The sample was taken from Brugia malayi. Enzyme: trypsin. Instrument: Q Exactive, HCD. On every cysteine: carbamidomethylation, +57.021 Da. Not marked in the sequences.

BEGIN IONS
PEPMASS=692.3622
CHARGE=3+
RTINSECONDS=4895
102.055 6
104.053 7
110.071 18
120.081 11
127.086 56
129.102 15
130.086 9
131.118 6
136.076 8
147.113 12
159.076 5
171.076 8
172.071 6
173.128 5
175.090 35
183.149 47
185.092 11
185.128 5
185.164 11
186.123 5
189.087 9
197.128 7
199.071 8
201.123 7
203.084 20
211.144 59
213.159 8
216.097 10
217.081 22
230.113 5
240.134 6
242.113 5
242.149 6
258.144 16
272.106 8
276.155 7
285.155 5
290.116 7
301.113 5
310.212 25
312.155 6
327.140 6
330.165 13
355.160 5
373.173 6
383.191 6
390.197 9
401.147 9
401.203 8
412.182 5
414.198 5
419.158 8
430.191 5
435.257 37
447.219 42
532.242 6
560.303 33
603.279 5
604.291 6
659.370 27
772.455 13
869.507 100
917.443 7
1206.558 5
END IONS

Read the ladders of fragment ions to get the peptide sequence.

The neutral mass is 2074.065 Da for the 3+ precursor at m/z 692.3622.

In the y series, reading runs from the C-terminus and begins at water plus a proton (19.018):
y1 147.113: +128.095 = K
y2 276.155: +129.042 = E
y3 390.197: +114.042 = N
y4 447.219: +57.022 = G
y5 560.303: +113.084 = L/I
y6 659.370: +99.067 = V
y7 772.455: +113.085 = L/I
y8 869.507: +97.052 = P
From the final y ion to the whole peptide (MH+): 1205.57 = an unread stretch

Reading the b ions from the N-terminus, with a proton (1.007) as the start:
b2 203.084: +202.077 = a gap (could be A + M, or D + S, or T + T, in either order)
b3 290.116: +87.032 = S
b4 419.158: +129.042 = E
b5 532.242: +113.084 = L/I
b6 603.279: +71.037 = A
b? 1206.558: +603.279 = an unread stretch

Partial sequence: {202.077}SELA{603.279}PLVLGNEK. Any L could be I.

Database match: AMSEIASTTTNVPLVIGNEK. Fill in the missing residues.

- AM: calculated 202.078, observed 202.077
- STTTNV: calculated 603.286, observed 603.279
Calculated mass 2074.062 Da; observed 2074.065 Da.

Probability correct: 0.99
Annotated peaks: {"102.06": "imm E", "104.05": "imm M", "129.10": "y1-H2O", "130.09": "y1-NH3", "147.11": "y1", "159.08": "int(AS)", "171.08": "int(ST-H2O)", "172.07": "int(GN)", "175.09": "a2", "183.15": "int(PL-CO)", "185.13": "int(IA)", "185.16": "int(LV-CO)", "189.09": "int(ST)", "197.13": "int(VP)", "199.07": "int(SE-H2O)", "203.08": "b2", "211.14": "int(PL)", "213.16": "int(LV)", "216.10": "int(TN)", "217.08": "int(SE)", "258.14": "y2-H2O", "272.11": "b3-H2O", "276.16": "y2", "285.16": "int(IGN)", "290.12": "b3", "301.11": "int(GNE)", "310.21": "int(VPL)", "312.16": "int(SEI-H2O)", "330.17": "int(SEI)", "373.17": "y3-NH3", "390.20": "y3", "401.15": "b4-H2O", "401.20": "int(SEIA)", "414.20": "int(IGNE)", "419.16": "b4", "430.19": "y4-NH3", "435.26": "y8++", "447.22": "y4", "532.24": "b5", "560.30": "y5", "603.28": "b6", "659.37": "y6", "772.46": "y7", "869.51": "y8", "1206.56": "b12"}